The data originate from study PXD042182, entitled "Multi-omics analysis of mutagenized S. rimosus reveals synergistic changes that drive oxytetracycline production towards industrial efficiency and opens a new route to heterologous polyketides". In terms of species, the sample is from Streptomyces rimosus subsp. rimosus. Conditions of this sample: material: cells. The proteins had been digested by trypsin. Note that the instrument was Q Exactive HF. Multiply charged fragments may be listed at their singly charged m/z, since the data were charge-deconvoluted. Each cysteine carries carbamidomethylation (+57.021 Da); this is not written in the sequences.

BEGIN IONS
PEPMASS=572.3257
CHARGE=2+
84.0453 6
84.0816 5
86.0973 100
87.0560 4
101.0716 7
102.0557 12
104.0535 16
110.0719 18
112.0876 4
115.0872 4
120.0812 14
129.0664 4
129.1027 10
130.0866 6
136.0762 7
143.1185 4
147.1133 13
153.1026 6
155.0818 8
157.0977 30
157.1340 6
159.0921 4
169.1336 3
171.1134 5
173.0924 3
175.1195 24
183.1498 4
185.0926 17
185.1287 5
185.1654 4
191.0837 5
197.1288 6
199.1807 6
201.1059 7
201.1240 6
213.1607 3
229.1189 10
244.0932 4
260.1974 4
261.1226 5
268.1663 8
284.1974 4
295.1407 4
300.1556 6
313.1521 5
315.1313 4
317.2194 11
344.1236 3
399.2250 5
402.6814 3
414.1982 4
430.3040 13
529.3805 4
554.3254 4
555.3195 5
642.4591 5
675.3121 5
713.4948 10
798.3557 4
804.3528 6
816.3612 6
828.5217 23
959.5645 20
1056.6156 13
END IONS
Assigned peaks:
147.11  y1
260.20  y2
317.22  y3
430.30  y4
642.46  y6
713.49  y7
828.52  y8
959.56  y9
1056.62  y10
185.09  b2
129.10  y1-H2O
130.09  y1-NH3
157.10  a2
143.12  LG-CO internal
157.13  AL-CO internal
171.11  LG internal
185.13  AL internal
185.17  LV-CO internal
213.16  LV internal
284.20  ALV internal
300.16  DAL internal
399.23  DALV internal
84.08  imm K-NH3
86.10  imm L/I
104.05  imm M
Hits:
1. SPMDALVLGLK (confidence 99%)
Chemical formula: C51H90N12O15S
Precursor error: -0.1 ppm
Protein's organism: Streptomyces rimosus
Order not shown by the fragments: L6-V7